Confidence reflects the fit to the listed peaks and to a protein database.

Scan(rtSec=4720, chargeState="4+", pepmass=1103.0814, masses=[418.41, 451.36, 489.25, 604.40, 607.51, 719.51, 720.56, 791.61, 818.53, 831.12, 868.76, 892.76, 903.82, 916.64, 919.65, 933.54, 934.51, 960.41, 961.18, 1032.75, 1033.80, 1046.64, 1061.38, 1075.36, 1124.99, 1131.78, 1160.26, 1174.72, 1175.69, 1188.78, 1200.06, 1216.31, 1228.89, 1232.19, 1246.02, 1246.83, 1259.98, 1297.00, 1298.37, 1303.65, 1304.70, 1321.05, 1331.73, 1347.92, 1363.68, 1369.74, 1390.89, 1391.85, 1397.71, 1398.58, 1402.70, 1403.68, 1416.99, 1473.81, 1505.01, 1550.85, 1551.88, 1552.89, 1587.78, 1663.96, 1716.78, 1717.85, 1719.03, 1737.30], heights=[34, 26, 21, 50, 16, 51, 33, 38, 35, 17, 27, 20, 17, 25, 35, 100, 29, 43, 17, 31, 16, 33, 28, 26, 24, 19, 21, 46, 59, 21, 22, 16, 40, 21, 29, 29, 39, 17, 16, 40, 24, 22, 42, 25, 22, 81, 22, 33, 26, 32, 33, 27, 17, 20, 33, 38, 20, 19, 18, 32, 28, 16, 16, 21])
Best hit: [+304.2054]-LADDVDLEQVANETHGHVGADLAALC[+57.0215]SEAALQAIRK[+304.2054]
P(correct): 99%
Close rivals: -
Theoretical neutral mass: 4408.2906 Da; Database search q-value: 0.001; Protein: Transitional endoplasmic reticulum ATPase (Vcp, P46462); Observed mass: 4408.296 Da; Order not shown by the fragments: H15-G16, G19-A20, S27-E28
What each peak is: b6 (933.54), b8 (1175.69), b4 (719.51), b3 (604.40), y8 (1174.72), y15²⁺ (960.41), y35³⁺ (1331.73), b9 (1303.65), y4 (791.61), y11 (1550.85), b5 (818.53), y5 (919.65), b1 (418.41), y3 (720.56), b10 (1402.70), b7 (1046.64), y12 (1663.96), y6 (1032.75), b6 iso1 (934.51), b21²⁺ (1246.02), b13 (1716.78), b10 iso1 (1403.68), y1 (451.36), b17²⁺ (1075.36), b9 iso1 (1304.70), b18²⁺ (1124.99), y10 (1390.89), y20²⁺ (1200.06), b2 (489.25), b20²⁺ (1188.78), y11 iso1 (1551.88), b11 (1473.81), b23³⁺ or y23-H2O³⁺ (892.76), b12 (1587.78), y22²⁺ (1297.00), y14²⁺ (903.82), y2 (607.51), y6 iso1 (1033.80), b13 iso1 (1717.85)

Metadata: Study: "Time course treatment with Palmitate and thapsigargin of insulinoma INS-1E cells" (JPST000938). This sample is of Rattus rattus origin. Sample conditions: material: INS-1E insulinoma cells; strain: INS-1E. Enzymatic digestion was performed using trypsin. Instrument used: LTQ Orbitrap Velos. Fragmentation used: CID. Fragment masses are of low resolution, good to about 0.5 m/z.